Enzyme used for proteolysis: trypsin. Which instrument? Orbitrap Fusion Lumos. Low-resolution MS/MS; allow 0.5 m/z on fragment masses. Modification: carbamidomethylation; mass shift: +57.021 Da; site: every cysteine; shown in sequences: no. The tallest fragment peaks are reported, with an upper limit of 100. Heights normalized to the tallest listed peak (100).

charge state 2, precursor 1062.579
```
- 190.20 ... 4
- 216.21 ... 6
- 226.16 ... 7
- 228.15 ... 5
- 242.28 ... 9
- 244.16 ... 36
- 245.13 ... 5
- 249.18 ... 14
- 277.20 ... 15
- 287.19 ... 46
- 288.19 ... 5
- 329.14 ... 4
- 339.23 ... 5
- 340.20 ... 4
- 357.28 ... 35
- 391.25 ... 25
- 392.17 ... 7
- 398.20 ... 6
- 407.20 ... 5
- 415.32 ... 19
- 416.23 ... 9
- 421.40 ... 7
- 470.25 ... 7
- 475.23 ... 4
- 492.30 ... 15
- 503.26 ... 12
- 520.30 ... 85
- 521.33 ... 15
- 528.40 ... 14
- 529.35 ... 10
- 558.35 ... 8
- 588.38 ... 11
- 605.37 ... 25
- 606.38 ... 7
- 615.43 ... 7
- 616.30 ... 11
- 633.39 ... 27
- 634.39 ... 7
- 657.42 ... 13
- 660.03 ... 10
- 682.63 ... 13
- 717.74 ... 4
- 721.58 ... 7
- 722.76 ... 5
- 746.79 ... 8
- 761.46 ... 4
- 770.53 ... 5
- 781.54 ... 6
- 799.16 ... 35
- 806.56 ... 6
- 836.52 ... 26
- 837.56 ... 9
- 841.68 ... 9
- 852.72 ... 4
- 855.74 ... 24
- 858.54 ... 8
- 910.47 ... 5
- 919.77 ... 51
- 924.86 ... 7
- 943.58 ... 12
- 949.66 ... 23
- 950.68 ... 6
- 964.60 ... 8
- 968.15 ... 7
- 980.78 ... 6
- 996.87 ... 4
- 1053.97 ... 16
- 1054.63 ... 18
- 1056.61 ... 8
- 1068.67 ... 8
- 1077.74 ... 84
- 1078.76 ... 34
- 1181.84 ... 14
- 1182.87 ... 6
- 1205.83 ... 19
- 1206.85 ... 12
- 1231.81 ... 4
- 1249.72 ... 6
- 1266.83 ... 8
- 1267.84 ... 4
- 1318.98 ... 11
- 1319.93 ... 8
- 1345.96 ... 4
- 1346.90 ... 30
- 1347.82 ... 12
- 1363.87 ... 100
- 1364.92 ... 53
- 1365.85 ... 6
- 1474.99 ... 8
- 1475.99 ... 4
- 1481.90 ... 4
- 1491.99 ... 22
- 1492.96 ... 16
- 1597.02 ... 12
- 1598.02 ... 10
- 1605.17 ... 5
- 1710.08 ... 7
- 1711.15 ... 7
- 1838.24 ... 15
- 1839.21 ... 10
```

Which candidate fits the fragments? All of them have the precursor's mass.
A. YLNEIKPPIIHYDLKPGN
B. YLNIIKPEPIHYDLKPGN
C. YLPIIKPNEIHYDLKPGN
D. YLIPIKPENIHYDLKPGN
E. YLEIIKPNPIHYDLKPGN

A
b and y ions that find a matching peak: 34 for A, 24 for B, 23 for C, 23 for D and 29 for E.

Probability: 0.99
Interpreted peaks:
m/z 190.20: y2
m/z 249.18: a2
m/z 277.20: b2
m/z 287.19: y3
m/z 391.25: b3
m/z 392.17: b3 isotope
m/z 398.20: y4-NH3
m/z 415.32: y4
m/z 492.30: a4
m/z 503.26: b4-NH3
m/z 520.30: b4
m/z 521.33: b4 isotope
m/z 528.40: y5
m/z 605.37: a5
m/z 615.43: b5-H2O
m/z 616.30: b5-NH3
m/z 633.39: b5
m/z 634.39: b5 isotope
m/z 660.03: b11++
m/z 682.63: y12++
m/z 761.46: b6
m/z 799.16: b13++
m/z 806.56: y7
m/z 855.74: b14++
m/z 858.54: b7
m/z 919.77: b15++
m/z 943.58: y8
m/z 1056.61: y9
m/z 1068.67: b9
m/z 1181.84: b10
m/z 1182.87: b10 isotope
m/z 1249.72: y11-NH3
m/z 1266.83: y11
m/z 1267.84: y11 isotope
m/z 1363.87: y12
m/z 1364.92: y12 isotope
m/z 1481.90: b12
m/z 1491.99: y13
m/z 1492.96: y13 isotope
m/z 1597.02: b13
m/z 1598.02: b13 isotope
m/z 1710.08: b14
m/z 1711.15: b14 isotope